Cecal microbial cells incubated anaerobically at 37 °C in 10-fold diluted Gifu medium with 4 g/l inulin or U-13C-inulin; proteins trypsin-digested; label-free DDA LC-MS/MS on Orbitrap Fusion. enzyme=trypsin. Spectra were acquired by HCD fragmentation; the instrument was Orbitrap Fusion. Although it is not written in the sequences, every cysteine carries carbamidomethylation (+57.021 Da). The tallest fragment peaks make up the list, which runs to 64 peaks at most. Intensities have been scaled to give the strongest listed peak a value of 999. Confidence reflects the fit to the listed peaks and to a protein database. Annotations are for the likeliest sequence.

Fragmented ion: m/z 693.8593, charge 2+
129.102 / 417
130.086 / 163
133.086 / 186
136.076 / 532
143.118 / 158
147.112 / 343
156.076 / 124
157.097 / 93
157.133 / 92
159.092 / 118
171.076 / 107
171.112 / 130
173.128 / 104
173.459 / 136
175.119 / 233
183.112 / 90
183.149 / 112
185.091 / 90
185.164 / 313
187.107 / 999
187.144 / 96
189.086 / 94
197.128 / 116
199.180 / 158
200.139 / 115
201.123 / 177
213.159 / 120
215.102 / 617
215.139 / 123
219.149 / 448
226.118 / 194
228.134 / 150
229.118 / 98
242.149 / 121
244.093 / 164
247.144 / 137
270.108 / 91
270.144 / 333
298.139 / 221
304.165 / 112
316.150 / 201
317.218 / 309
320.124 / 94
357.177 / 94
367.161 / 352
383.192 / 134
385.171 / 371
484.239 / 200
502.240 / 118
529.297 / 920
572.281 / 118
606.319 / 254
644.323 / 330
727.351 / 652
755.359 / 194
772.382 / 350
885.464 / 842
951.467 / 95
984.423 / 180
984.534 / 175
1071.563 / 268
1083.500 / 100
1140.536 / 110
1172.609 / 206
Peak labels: y1-H2O+ (129.102) | y1-NH3+ (130.086) | internal GL-CO (143.118) | y1+ (147.112) | internal TS-H2O (171.076) | internal GL (171.112) | internal VT-CO (173.128) | internal VT-H2O (183.112) | internal VL-CO (185.164) | a2+ (187.107) | internal TS (189.086) | internal VT (201.123) | internal VL (213.159) | b2+ (215.102) | internal LQ (242.149) | internal QD (244.093) | internal PDG (270.108) | b3-H2O+ (298.139) | b3+ (316.150) | y3+ (317.218) | internal LQD (357.177) | internal PDGL (383.192) | b4-H2O+ (385.171) | b5-H2O+ (484.239) | y5+ (529.297) | y6+ (644.323) | y7-NH3+ (755.359) | y7+ (772.382) | y8+ (885.464) | y9+ (984.534) | y10+ (1071.563) | y11+ (1172.609)
Peptide call: DVTSVLQDPDGLK, probability 99%
PTMs: none; Molecular formula: C59H99N15O23; Precursor mass error: +0.2 ppm; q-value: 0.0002